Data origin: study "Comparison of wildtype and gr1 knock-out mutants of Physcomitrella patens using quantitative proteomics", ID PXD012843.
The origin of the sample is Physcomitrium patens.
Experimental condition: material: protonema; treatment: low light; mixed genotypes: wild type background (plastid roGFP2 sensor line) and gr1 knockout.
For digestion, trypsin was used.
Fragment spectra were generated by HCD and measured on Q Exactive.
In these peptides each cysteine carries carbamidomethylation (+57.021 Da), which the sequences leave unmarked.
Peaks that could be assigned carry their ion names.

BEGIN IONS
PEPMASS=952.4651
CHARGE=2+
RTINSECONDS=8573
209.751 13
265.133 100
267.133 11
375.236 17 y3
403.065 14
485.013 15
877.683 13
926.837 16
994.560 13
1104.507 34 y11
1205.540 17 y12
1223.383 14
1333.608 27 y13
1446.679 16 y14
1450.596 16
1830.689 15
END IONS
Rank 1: ADGTLLQTGGWADGADVTR, 90%
PTMs: none
Formula: C80H126N24O30
Theoretical neutral mass: 1902.9072 Da
Precursor mass error: +4.5 ppm
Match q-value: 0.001
From protein: Galactose oxidase-like Early set domain-containing protein (LOC112274650, A0A2K1IMR1)
Organism: Physcomitrium patens
Observed mass: 1902.916 Da
Order not fixed by the main ion series: A1-L5, G9-D16, V17-R19